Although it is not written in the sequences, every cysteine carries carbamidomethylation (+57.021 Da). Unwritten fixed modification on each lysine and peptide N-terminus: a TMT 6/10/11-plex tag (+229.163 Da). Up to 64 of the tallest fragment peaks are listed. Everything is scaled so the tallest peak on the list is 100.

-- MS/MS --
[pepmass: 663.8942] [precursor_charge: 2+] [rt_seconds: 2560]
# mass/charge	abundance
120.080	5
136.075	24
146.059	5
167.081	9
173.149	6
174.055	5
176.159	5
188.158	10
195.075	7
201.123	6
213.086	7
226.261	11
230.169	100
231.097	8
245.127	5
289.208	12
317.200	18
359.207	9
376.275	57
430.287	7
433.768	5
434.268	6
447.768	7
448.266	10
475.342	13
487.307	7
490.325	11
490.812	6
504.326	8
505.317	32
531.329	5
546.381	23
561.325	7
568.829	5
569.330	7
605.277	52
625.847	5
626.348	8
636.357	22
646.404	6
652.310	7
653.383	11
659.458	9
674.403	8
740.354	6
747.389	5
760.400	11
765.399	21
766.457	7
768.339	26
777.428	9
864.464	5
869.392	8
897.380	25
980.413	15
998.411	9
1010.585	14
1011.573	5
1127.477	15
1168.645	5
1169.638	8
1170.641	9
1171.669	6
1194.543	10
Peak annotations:
120.080: Imm-F
136.075: Imm-Y
230.169: whole tag
289.208: a1
317.200: b1
376.275: y1
490.325: y2
561.325: b3
636.357: y3-NH3
653.383: y3
674.403: b4
766.457: y4
1010.585: y6
Rank 1: SPFLYNK
P(correct): 0.95
Alternative assignments: n/a
PTMs: only the fixed ones
Error: -0.8 ppm
Explained intensity: 36%
Cleavages seen: 5 of 6
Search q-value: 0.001
From protein: Ganglioside-induced differentiation-associated protein 2 (GDAP2, Q9NXN4)
Protein positions: 44-50
Stretches of unproven order: P2-F3

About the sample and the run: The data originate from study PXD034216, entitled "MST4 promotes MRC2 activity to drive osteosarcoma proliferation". Species of origin: Homo sapiens. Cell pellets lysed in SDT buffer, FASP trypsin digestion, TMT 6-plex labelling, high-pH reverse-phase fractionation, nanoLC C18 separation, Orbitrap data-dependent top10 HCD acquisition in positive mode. Experimental condition: strain: SaOS-2; material: osteosarcoma cells; tmt mix: MST4 overexpression and empty vector control, three replicates each. The enzyme used for digestion was trypsin. Spectra from Orbitrap Fusion, fragmentation method HCD.